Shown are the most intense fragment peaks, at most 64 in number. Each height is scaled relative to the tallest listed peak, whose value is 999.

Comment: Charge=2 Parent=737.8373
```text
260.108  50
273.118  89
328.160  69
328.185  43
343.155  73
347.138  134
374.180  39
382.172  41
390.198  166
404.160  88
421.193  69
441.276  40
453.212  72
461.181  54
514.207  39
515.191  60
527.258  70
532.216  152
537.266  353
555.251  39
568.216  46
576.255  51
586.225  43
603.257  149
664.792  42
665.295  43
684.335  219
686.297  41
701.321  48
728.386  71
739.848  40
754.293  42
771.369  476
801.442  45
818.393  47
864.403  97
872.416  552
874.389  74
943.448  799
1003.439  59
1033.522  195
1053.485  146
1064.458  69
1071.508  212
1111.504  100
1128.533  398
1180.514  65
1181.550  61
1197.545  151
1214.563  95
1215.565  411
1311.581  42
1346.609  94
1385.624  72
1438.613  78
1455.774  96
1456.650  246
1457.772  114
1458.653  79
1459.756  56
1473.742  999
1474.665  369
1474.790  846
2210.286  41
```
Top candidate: AGM[Oxidation]AGQATSFFNEK (firm)
Mods: oxidation on M3; Calculated mass: 1473.6558 Da; Share of listed intensity explained: 49%; Cleavages seen: 9 of 13; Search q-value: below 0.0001; Observed mass: 1473.660 Da; Order taken from the database: A1-G2, M3-A4, N12-K14
Assigned peaks: 328.160 is AGQA internal; 347.138 is b4; 390.198 is y3; 404.160 is b5; 514.207 is b6-18; 515.191 is b6-17; 527.258 is y9-18^2+; 532.216 is b6; 537.266 is y4; 586.225 is b7-17; 603.257 is b7; 664.792 is y12-18^2+; 665.295 is y12-17^2+; 684.335 is y5; 686.297 is b8-18; 771.369 is y6; 872.416 is y7; 943.448 is y8; 1071.508 is y9; 1111.504 is y10-17; 1128.533 is y10; 1181.550 is y11-18; 1346.609 is y12; 1385.624 is y13-18; 1474.665 is prec

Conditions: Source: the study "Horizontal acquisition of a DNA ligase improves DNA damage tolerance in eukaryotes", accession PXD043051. In terms of species, the sample is from Adineta vaga. Recorded for this sample: material: whole animal soluble protein extract. The protein sample was treated with trypsin for digestion. Instrument | timsTOF Pro.